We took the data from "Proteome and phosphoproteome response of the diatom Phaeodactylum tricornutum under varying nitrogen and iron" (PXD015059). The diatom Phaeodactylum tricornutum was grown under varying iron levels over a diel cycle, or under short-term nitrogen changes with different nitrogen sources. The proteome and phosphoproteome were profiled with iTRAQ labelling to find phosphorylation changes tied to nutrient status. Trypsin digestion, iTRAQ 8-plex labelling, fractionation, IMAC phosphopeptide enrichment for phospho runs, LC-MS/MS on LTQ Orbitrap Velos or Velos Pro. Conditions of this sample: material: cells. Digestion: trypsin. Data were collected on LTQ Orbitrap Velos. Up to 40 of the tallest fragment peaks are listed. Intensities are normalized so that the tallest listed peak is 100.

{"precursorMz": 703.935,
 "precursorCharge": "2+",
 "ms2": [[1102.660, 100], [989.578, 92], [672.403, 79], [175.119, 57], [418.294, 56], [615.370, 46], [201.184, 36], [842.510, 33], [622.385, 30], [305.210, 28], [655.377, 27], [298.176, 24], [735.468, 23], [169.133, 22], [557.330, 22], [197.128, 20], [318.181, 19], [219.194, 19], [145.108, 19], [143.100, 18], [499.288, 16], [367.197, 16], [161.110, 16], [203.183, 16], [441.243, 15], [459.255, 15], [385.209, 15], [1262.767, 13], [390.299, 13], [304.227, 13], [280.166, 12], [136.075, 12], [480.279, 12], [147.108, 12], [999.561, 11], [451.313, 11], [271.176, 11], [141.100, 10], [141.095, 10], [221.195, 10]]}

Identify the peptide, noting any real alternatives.
[iTRAQ8plex]-IFGIPVTSIR
Conf.: almost certain
Other possibilities: nothing close

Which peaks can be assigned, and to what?
* 169.13 = internal PV-CO
* 175.12 = y1
* 197.13 = internal PV
* 271.18 = y2-NH3
* 280.17 = internal PVT-H2O
* 298.18 = internal PVT
* 305.21 = cleaved tag
* 318.18 = internal FGI
* 385.21 = internal PVTS
* 390.30 = a1
* 418.29 = b1
* 459.26 = y4-NH3
* 622.39 = b3
* 655.38 = y6-NH3
* 672.40 = y6
* 735.47 = b4
* 842.51 = y8
* 989.58 = y9

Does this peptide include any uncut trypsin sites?
No missed cleavages.

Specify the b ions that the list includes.
b1, b3 and b4.

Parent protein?
Fe2OG dioxygenase domain-containing protein (PHATRDRAFT_49314, B7GA71), residues 227 to 236.